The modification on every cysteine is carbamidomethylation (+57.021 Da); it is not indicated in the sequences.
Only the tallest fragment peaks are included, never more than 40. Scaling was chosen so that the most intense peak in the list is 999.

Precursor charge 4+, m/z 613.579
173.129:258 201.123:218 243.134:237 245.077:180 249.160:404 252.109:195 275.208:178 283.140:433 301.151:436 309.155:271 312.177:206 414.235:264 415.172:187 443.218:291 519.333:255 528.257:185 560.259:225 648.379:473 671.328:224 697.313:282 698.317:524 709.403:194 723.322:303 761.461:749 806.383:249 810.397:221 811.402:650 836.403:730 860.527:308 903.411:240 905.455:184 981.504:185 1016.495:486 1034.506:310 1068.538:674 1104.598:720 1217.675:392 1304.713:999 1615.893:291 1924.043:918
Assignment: IYNHPPNPTISIDEVLEMLKK (near certain)
Elemental formula: C111H179N27O33S; Calculated mass: 2450.2879 Da; Bonds covered: 11 of 20; Protein: CCR4-NOT transcription complex subunit 1 (NEMVEDRAFT_v1g90783, A7RRG5); Organism: Nematostella vectensis; Measured neutral mass: 2450.287 Da; Order taken from the database: I1-H4, P5-N7, P8-T9, D13-E14, M18-L19
Fragment ions: y(2) = 275.208, y(4) = 519.333, y(5) = 648.379, y(6) = 761.461, y(7) = 860.527, y(9) = 1104.598, y(10) = 1217.675, y(11) = 1304.713, y(12) 2+ = 709.403, y(14) = 1615.893, y(17) = 1924.043, b(4) = 528.257, b(7) = 836.403, b(9) = 1034.506, b(9)-H2O = 1016.495, a(2) = 249.160, int IS-CO = 173.129, int IS = 201.123, int LE = 243.134, int DE = 245.077, int NH = 252.109, int PPN = 309.155, int YNH = 415.172

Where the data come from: The sample is from Nematostella vectensis. The enzyme used for digestion was trypsin. The experiment used Q Exactive as its mass spectrometer. Charge deconvolution was applied to those fragments whose charge was readable.